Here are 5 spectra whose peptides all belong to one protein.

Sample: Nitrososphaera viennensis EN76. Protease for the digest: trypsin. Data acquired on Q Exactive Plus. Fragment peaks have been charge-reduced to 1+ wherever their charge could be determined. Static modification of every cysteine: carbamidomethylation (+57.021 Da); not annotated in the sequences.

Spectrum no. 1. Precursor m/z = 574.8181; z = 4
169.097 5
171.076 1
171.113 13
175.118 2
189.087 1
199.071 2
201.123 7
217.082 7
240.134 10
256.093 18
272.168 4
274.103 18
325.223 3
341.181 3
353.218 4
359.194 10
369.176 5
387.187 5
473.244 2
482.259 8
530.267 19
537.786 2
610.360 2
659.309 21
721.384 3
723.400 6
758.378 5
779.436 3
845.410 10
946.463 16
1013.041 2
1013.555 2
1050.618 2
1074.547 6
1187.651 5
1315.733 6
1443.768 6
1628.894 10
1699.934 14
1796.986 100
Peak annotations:
mz,ion
169.10,PA internal
171.08,TS-H2O internal
171.11,b2+
175.12,y1+
189.09,TS internal
199.07,TD-H2O internal
217.08,TD internal
240.13,PAA internal
256.09,GTD-H2O internal
272.17,y2+
274.10,GTD internal
353.22,LPAA internal
359.19,a4+
369.18,b4-H2O+
387.19,b4+
473.24,y4+
482.26,y13+++
530.27,y5+
537.79,y10++
659.31,y6+
721.38,b8-H2O+
758.38,y7+
779.44,y14++
845.41,y8+
946.46,y9+
1013.04,b20++
1074.55,y10+
1187.65,y11+
1315.73,y12+
1628.89,y15+
1699.93,y16+
1796.99,y17+
What it could be:
  LGTDLPAALEKLKTSVEGNSPR: 99%

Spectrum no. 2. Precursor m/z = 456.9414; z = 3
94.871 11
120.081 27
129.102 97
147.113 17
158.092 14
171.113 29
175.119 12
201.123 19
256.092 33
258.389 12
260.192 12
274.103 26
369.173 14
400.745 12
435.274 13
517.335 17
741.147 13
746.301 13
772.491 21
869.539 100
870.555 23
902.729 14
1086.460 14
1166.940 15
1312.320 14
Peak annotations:
mz,ion
129.10,y1-H2O+
147.11,y1+
171.11,b2+
256.09,GTD-H2O internal
260.19,y2+
274.10,GTD internal
369.17,b4-H2O+
435.27,y8++
517.34,y4+
772.49,y7+
869.54,y8+
What it could be:
  LGTDLPAALEKLK: 99%

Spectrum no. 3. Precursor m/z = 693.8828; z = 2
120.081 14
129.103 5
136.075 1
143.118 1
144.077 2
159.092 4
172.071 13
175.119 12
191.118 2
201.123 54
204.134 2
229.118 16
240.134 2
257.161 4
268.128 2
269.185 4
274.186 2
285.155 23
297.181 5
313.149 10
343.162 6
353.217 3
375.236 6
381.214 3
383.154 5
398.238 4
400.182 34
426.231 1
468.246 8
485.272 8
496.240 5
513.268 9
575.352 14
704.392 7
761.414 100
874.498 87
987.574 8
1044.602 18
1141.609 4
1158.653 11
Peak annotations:
mz,ion
144.08,NG-CO internal
172.07,NG internal
175.12,y1+
201.12,a2+
229.12,b2+
257.16,y2-NH3+
274.19,y2+
285.16,ING internal
343.16,b3+
375.24,y3+
381.21,y7++
383.15,b4-NH3+
398.24,INGL internal
400.18,b4+
485.27,a5+
496.24,b5-NH3+
513.27,b5+
575.35,y5+
704.39,y6+
761.41,y7+
874.50,y8+
987.57,y9+
1044.60,y10+
1141.61,y11-NH3+
1158.65,y11+
What it could be:
  DINGLLGETVTVR: 99%

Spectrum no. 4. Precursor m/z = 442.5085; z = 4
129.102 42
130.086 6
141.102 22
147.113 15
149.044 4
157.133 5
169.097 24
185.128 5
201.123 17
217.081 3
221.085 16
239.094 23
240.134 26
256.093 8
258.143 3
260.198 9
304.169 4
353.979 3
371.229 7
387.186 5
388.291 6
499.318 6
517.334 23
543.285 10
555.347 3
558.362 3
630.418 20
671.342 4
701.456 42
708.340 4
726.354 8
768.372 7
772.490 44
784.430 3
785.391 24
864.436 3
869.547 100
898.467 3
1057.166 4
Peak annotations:
mz,ion
129.10,y1-H2O+
130.09,y1-NH3+
141.10,PA-CO internal
147.11,y1+
157.13,AL-CO internal
169.10,PA internal
185.13,AL internal
217.08,TD internal
240.13,PAA internal
258.14,EK internal
260.20,y2+
371.23,LEK internal
387.19,LGTD internal
388.29,y3+
499.32,y4-H2O+
517.33,y4+
630.42,y5+
701.46,y6+
768.37,b7-NH3+
772.49,y7+
785.39,b7+
869.55,y8+
898.47,b8+
What it could be:
  NQRLGTDLPAALEKLK: 99%

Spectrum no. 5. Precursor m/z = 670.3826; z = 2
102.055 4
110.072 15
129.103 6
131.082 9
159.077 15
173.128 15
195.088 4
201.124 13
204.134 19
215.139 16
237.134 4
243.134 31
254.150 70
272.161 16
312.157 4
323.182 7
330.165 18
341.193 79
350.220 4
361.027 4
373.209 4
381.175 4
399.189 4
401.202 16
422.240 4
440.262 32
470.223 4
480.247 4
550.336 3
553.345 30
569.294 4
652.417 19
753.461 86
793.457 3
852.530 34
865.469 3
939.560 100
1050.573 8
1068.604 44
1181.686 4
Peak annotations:
mz,ion
102.06,imm. E
110.07,imm. H
129.10,y1-H2O+
131.08,a2+
159.08,b2+
173.13,SL-CO internal
195.09,HG internal
201.12,SL internal
204.13,y2+
215.14,LE-CO internal
237.13,VH internal
243.13,LE internal
254.15,b3-H2O+
272.16,b3+
312.16,SLE-H2O internal
323.18,y3-H2O+
330.17,SLE internal
341.19,y3+
350.22,IVH internal
373.21,a4+
401.20,b4+
440.26,y4+
470.22,b5-H2O+
553.35,y5+
569.29,b6-H2O+
652.42,y6+
753.46,y7+
852.53,y8+
939.56,y9+
1068.60,y10+
1181.69,y11+
What it could be:
  ASLESVTVIVHGK: 99%

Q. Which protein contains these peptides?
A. Uncharacterized protein (NVIE_014250, A0A060HK41).

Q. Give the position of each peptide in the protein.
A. NQRLGTDLPAALEKLK (90-105), LGTDLPAALEKLK (93-105), LGTDLPAALEKLKTSVEGNSPR (93-114), DINGLLGETVTVR (123-135), ASLESVTVIVHGK (247-259).

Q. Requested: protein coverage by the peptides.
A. Of 301 residues, they cover 51 (17%).